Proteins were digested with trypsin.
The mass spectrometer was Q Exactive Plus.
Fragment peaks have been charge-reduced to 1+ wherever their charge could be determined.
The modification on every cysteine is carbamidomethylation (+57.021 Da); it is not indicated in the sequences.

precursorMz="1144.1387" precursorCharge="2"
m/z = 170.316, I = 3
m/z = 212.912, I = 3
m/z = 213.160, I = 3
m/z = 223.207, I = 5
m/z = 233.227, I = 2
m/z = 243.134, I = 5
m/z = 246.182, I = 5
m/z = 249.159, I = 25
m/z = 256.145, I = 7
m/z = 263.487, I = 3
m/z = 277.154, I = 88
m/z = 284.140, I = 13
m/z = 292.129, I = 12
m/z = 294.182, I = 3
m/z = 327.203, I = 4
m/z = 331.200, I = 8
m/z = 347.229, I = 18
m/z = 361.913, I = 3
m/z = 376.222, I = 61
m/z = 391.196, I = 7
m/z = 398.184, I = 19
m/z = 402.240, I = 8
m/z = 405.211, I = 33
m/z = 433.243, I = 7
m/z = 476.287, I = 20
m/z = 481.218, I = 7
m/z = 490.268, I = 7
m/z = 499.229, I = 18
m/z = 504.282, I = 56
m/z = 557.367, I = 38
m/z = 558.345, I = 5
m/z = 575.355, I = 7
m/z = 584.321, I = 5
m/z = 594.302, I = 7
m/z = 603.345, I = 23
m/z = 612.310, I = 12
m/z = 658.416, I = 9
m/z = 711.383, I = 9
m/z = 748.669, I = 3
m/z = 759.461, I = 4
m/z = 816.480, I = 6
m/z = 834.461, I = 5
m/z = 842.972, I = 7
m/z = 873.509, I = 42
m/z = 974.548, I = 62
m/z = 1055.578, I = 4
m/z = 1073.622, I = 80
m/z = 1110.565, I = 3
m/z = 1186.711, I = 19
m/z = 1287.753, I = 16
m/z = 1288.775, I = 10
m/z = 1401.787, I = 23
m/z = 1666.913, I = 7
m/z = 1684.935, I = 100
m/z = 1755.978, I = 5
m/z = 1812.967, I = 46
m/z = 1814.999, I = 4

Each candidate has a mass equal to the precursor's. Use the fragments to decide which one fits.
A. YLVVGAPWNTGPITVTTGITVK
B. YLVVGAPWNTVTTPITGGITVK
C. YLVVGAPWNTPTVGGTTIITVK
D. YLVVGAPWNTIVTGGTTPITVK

Answer: D (YLVVGAPWNTIVTGGTTPITVK).

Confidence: very strong, 99%
Peak identities: LV internal 213.16, y2 246.18, a2 249.16, PW-CO internal 256.15, b2 277.15, PW internal 284.14, VVGA internal 327.20, y3 347.23, b3 376.22, PWN internal 398.18, PWNT internal 499.23, y5 557.37, a6 575.36, b6 603.35, PWNTI internal 612.31, y6 658.42, PWNTIV internal 711.38, y7 759.46, y8 816.48, y16-NH3++ 834.46, y16++ 842.97, y9 873.51, y10 974.55, y11 1073.62, y12 1186.71, y13 1287.75, y14 1401.79, y16-H2O 1666.91, y16 1684.94, y17 1755.98, y18 1812.97